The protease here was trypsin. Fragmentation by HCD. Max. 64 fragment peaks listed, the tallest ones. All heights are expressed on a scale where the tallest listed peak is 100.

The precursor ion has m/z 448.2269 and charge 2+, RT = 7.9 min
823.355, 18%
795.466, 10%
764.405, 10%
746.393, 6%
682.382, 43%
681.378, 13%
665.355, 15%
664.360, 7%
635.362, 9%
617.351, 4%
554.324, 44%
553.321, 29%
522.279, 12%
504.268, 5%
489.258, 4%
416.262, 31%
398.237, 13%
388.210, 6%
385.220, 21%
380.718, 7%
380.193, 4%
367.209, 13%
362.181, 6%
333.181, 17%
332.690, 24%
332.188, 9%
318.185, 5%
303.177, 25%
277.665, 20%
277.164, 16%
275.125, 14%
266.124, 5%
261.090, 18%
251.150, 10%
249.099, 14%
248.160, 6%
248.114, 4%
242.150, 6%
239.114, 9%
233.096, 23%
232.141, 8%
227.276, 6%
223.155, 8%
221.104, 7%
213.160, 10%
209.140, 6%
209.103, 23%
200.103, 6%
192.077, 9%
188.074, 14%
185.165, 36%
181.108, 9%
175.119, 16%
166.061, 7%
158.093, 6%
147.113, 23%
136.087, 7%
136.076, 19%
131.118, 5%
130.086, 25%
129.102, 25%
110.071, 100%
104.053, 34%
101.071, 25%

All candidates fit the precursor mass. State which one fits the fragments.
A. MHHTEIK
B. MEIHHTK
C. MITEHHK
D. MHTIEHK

The answer is B. Looking at matched b and y ions, we get 2 for A, 8 for B, 2 for C and 2 for D.

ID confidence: confident
Peak labels:
104.053 → imm. M
110.071 → imm. H
129.102 → y1-18
130.086 → y1-17
147.113 → y1
233.096 → a2
248.160 → y2
261.090 → b2
318.185 → y5(2+)
362.181 → internal EIH-18
367.209 → y3-18
380.193 → internal EIH
385.220 → y3
388.210 → internal IHH
489.258 → internal IHHT
504.268 → y4-18
522.279 → y4
617.351 → y5-18
635.362 → y5
746.393 → y6-18
764.405 → y6